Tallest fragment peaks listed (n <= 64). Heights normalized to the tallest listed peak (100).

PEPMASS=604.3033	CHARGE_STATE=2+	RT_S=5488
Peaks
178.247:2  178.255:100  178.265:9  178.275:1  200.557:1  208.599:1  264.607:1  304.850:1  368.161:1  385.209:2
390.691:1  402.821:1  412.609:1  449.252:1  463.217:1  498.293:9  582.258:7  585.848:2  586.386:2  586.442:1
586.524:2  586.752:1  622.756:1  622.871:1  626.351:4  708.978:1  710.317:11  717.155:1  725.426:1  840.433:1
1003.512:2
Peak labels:
y2	368.161
y4	582.258
y5	710.317
b4	385.209
b5	498.293
b6	626.351
b7	725.426
b9	1003.512
Interpretation: DVIGLQVDYW
Confidence: 0.99
Mass error: -0.0 ppm
Protein match: Phosphofurin acidic cluster sorting protein 1 (PACS1, Q6VY07)

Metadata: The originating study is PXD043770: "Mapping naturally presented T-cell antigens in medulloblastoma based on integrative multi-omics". The sample originates from Homo sapiens. Sample conditions: material: brain tumor tissue; clinical group: medulloblastoma; extract: HLA class I immunoprecipitation (W6/32). Data were acquired on peptides that had not been treated with a protease. Which instrument and fragmentation? Orbitrap Fusion Lumos and CID.